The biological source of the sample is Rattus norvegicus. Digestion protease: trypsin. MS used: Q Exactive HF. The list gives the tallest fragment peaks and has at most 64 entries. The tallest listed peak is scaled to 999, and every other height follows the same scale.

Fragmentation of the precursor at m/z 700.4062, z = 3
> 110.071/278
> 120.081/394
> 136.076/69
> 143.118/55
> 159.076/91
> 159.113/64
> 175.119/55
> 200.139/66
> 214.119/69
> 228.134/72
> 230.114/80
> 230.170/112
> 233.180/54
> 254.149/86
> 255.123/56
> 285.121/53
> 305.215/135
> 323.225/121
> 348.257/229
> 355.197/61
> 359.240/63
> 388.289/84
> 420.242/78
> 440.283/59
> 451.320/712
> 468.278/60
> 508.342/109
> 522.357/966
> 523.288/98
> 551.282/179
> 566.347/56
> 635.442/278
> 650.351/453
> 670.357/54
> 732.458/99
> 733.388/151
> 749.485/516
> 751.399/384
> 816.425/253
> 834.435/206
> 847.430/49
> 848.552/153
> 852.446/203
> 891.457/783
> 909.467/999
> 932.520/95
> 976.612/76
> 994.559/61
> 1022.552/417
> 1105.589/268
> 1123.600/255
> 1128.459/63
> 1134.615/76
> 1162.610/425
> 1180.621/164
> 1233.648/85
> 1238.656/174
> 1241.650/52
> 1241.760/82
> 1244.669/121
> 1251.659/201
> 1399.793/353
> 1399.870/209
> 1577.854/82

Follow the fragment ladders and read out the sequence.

Given a precursor m/z of 700.4062 and a charge of 3+, the neutral mass equals 2098.197 Da.

y ions, from the C-terminus, starting at water plus a proton (19.018):
y1 451.320: +432.302 = K(+304.21)
y2 522.357: +71.037 = A
y3 635.442: +113.085 = L/I
y4 749.485: +114.043 = N
y5 848.552: +99.067 = V
y? 976.612: +128.060 = possibly Q, or A + G (order not shown)
MH+ minus the last y ion: 1122.59 = a gap of unknown composition

With a proton (1.007) as the starting point, the b ladder from the N-terminus reads:
b1 420.242: +419.235 = D with the terminal +304.21
b2 551.282: +131.040 = M
b3 650.351: +99.069 = V
b4 751.399: +101.048 = T
b5 852.446: +101.047 = T
b6 909.467: +57.021 = G
b7 1022.552: +113.085 = L/I
b8 1123.600: +101.048 = T
b9 1180.621: +57.021 = G
b10 1251.659: +71.038 = A
b? 1577.854: +326.195 = a gap of unknown composition
Subtract the last b ion from the whole peptide (MH+, less water): 503.34 = possibly A + K(+304.21) (order not shown)

Matched to (tmtpro)-DMVTTGLTGAVNLAK(tmtpro), 2098.195 Da calc. The ladders do not distinguish L from I.

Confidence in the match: confident
Fragment ions:
451.320,y1
522.357,y2
635.442,y3
749.485,y4
848.552,y5
976.612,y7
420.242,b1
551.282,b2
650.351,b3
751.399,b4
852.446,b5
909.467,b6
1022.552,b7
1123.600,b8
1180.621,b9
1251.659,b10
1577.854,b13
732.458,y4-NH3
733.388,b4-H2O
834.435,b5-H2O
891.457,b6-H2O
1105.589,b8-H2O
1162.610,b9-H2O
1233.648,b10-H2O
523.288,a2
994.559,a7
159.076,int TG
200.139,int NL-CO
214.119,int VN
228.134,int NL
230.114,int TGA
305.215,intact tag